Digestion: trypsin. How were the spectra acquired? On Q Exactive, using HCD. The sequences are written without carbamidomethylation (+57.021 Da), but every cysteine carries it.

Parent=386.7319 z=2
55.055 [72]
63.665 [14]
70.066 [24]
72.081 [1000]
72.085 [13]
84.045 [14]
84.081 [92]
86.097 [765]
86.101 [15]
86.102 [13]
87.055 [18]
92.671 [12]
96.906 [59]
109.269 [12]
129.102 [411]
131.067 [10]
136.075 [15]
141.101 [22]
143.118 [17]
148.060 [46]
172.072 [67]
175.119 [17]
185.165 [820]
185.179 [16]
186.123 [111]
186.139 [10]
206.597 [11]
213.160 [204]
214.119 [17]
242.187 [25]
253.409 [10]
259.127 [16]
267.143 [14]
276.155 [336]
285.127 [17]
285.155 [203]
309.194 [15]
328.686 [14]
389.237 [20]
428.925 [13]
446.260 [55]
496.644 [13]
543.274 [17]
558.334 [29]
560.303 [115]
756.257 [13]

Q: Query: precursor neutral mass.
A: A neutral mass of 771.449 Da follows from (m/z − 1.00728) × 2.

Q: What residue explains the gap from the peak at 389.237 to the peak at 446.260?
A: Measured gap 57.023 versus residue mass 57.021: a match to glycine (G).

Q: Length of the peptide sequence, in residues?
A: 7 residues in total.

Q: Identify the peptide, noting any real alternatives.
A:
1. VLNGLKE, almost certain

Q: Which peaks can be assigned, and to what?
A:
mz,ion
148.06,y1 +E
276.16,y2 +K
389.24,y3 +L
446.26,y4 +G
560.30,y5 +N
213.16,b2 +VL
259.13,y2-NH3
543.27,y5-NH3
328.69,y6-NH3++
309.19,b3-H2O
185.17,a2
172.07,NG internal
242.19,LK internal
285.16,LNG internal
72.08,V immonium
84.05,E-H2O immonium
84.08,K-NH3 immonium
86.10,L/I immonium
87.06,N immonium

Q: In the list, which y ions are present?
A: y1, y2, y3, y4 and y5.